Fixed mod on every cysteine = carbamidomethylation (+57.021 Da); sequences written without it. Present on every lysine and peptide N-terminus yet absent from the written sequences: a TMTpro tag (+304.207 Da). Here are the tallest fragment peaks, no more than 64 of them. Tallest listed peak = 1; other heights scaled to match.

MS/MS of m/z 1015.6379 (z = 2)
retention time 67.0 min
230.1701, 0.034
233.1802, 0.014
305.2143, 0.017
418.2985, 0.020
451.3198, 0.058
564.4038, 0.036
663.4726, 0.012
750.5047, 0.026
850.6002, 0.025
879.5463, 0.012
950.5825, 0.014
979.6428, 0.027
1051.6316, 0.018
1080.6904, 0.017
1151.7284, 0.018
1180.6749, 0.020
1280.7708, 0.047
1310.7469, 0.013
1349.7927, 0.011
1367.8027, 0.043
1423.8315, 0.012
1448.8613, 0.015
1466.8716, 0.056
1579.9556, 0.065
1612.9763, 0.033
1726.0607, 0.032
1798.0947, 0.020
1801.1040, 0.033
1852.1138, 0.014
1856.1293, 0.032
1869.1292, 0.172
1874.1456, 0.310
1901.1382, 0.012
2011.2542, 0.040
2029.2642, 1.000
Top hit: LKETAESVLK, 0.99
Modifications: only the fixed ones
Source protein: Heat shock 70 kDa protein 4 (Hspa4, O88600)
Protein positions: 125-134
Species: Rattus norvegicus
Precursor neutral mass: 2029.261 Da
Order not shown by the fragments: none
Explained peaks: 305.2143 intact tag; 418.2985 b(1); 451.3198 y(1); 564.4038 y(2); 663.4726 y(3); 750.5047 y(4); 850.6002 b(2); 879.5463 y(5); 950.5825 y(6); 979.6428 b(3); 1051.6316 y(7); 1080.6904 b(4); 1151.7284 b(5); 1180.6749 y(8); 1280.7708 b(6); 1349.7927 b(7)-H2O; 1367.8027 b(7); 1448.8613 b(8)-H2O; 1466.8716 b(8); 1579.9556 b(9); 1612.9763 y(9)

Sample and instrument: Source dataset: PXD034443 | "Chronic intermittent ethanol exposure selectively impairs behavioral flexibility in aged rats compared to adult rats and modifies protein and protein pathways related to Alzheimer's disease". Sample: Rattus norvegicus. Experimental condition: material: hippocampus; time: young adult (8 weeks old at start); tmt mix: ethanol gavage and water gavage rats; fraction: 11. Digestion of the proteins employed trypsin. Source instrument: Q Exactive HF.